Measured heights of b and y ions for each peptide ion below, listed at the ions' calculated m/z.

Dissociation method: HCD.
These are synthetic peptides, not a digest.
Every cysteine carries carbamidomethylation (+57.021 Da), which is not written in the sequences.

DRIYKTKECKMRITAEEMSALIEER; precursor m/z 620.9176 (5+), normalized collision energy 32
175.1190;380(y1) 273.6477;100(y4 2+) 304.1616;320(y2) 330.1898;60(y5 2+) 433.2041;700(y3)
453.2638;50(b7 2+) 546.2882;1000(y4) 548.2827;80(b4) 632.3378;110(b15 3+) 659.3723;470(y5)
675.3521;400(b16 3+) 718.3662;930(b17 3+) 727.3682;50(b11 2+) 730.4094;190(y6) 762.0464;230(b18 3+)
791.0571;260(b19 3+) 805.4187;70(b12 2+) 809.0676;280(y20 3+) 814.7361;200(b20 3+) 817.4414;210(y7)
852.4308;70(b21 3+) 1012.5244;70(b16 2+) 1077.0458;140(b17 2+)

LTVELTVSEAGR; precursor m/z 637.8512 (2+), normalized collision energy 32
175.1190;60(y1) 215.1390;320(b2) 232.1404;30(y2) 303.1775;130(y3) 314.2074;40(b3)
432.2201;90(y4) 443.2500;210(b4) 519.2521;480(y5) 556.3341;20(b5) 618.3206;440(y6)
657.3818;10(b6) 719.3682;1000(y7) 832.4523;690(y8) 961.4949;680(y9) 1043.5619;10(b10)
1060.5634;390(y10) 1161.6110;90(y11)

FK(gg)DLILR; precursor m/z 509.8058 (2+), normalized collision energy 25
175.1190;180(y1) 288.2030;180(y2) 390.2136;240(b2) 401.2871;130(y3) 436.2716;240(y6 2+)
505.2405;100(b3) 514.3712;170(y4) 618.3246;60(b4) 629.3981;1000(y5) 731.4086;110(b5)
844.4927;130(b6) 871.5359;150(y6)

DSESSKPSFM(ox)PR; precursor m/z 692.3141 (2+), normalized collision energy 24
203.0663;30(b2) 272.1717;20(y2) 332.1089;70(b3) 419.1409;60(b4) 419.2071;20(y3)
439.7313;50(y7 2+) 483.2473;30(y8 2+) 506.1729;60(b5) 526.7633;220(y9 2+) 591.2846;80(y10 2+)
634.2679;80(b6) 634.8006;340(y11 2+) 653.3076;30(y5) 731.3206;10(b7) 750.3604;1000(y6)
878.4553;80(y7) 965.4873;80(y8) 1052.5193;60(y9) 1112.4564;20(b10)

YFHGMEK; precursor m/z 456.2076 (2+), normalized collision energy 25
147.1128;150(y1) 276.1554;40(y2) 301.1418;590(y5 2+) 311.1390;150(b2) 374.6760;270(y6 2+)
407.1959;40(y3) 448.1979;220(b3) 464.2173;380(y4) 505.2194;40(b4) 601.2762;1000(y5)
636.2599;60(b5) 748.3447;260(y6) 765.3025;150(b6)

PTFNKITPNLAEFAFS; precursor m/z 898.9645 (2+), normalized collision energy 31
199.1077;220(b2) 253.1183;500(y2) 324.1554;40(y3) 346.1761;60(b3) 460.2191;140(b4)
471.2238;60(y4) 507.2744;100(b9 2+) 563.8164;240(b10 2+) 588.3140;270(b5) 599.3350;390(b11 2+)
663.8563;1000(b12 2+) 701.3981;270(b6) 737.3904;240(b13 2+) 772.9090;100(b14 2+) 802.4457;480(b7)
846.4432;10(b15 2+) 995.4833;60(y9) 1013.5414;60(b9) 1096.5310;10(y10) 1126.6255;80(b10)
1197.6626;90(b11) 1326.7052;140(b12) 1473.7737;30(b13) 1544.8108;40(b14) 1598.8213;10(y14)

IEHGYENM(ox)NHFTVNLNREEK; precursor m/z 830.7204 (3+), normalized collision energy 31
147.1128;160(y1) 243.1339;200(b2) 380.1928;760(b3) 437.2143;160(b4) 501.2724;80(y8 2+)
600.2776;120(b5) 621.2538;240(b10 2+) 675.3420;200(y5) 693.8599;160(y11 2+) 745.3119;160(b12 2+)
843.3632;160(b7) 881.4205;80(y14 2+) 902.4690;560(y7) 945.9418;160(y15 2+) 1001.5374;400(y8)
1027.4734;200(y16 2+) 1055.9841;880(y17 2+) 1102.5851;1000(y9) 1124.5137;320(y18 2+) 1249.6536;680(y10)
1386.7124;80(y11)

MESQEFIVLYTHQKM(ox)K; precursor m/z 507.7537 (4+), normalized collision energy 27
147.1128;30(y1) 261.0904;50(b2) 294.1482;20(y2) 348.1224;20(b3) 388.5462;30(y9 3+)
394.7078;30(y6 2+) 426.2409;10(y10 3+) 476.1810;30(b4) 476.2395;240(y7 2+) 532.7815;510(y8 2+)
582.3157;1000(y9 2+) 605.2236;230(b5) 638.8577;420(y10 2+) 687.3607;40(y5) 712.3920;120(y11 2+)
752.2920;200(b6) 776.9133;40(y12 2+) 788.4083;40(y6) 865.3760;50(b7) 951.4717;50(y7)
1064.5558;40(y8)

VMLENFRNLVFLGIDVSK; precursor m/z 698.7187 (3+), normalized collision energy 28
147.1128;129(y1) 231.1162;400(b2) 234.1448;143(y2) 333.2133;100(y3) 344.2002;57(b3)
445.7313;57(b7 2+) 448.2402;129(y4) 502.7527;157(b8 2+) 559.2948;300(b9 2+) 561.3243;57(y5)
608.8290;71(b10 2+) 618.3457;529(y6) 682.3632;71(b11 2+) 731.4298;271(y7) 811.4567;186(y14 2+)
875.9780;243(y15 2+) 878.4982;543(y8) 932.5200;1000(y16 2+) 977.5666;114(y9) 998.0402;171(y17 2+)
1004.4982;114(b8) 1117.5823;143(b9) 1216.6506;114(b10) 1363.7191;71(b11)